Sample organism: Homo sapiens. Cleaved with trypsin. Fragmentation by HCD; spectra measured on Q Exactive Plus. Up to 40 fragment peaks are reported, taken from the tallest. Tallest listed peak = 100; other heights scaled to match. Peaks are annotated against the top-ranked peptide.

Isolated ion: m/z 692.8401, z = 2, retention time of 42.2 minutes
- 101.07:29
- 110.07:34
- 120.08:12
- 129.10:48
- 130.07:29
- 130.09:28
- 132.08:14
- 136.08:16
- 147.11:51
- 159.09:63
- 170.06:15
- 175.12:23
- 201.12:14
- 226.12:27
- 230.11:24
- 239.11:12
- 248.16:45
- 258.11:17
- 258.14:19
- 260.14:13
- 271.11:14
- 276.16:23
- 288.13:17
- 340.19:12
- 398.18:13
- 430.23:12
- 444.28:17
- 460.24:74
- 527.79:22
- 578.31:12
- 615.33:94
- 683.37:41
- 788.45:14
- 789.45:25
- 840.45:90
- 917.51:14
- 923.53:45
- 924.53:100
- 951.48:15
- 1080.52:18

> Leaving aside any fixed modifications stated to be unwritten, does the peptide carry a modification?
No, nothing to report.

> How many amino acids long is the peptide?
The peptide has 11 residues.

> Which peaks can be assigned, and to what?
  615.33 y5
  840.45 y7
  159.09 imm W
  147.11 y1
  129.10 y1-18
  101.07 imm Q
  130.09 y1-17
  276.16 y2
  258.14 y2-18
  1080.52 y9-17
  288.13 b2
  951.48 y8-18
  260.14 a2
  398.18 b3-18
  340.19 internal PLE

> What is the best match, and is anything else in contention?
WTQEPQPLEEK
Reliability: 99%
Lower-ranked matches: nothing close

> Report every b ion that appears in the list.
b2.

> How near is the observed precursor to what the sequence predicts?
The calculated m/z comes out at 692.8408, for an error of -1.0 ppm.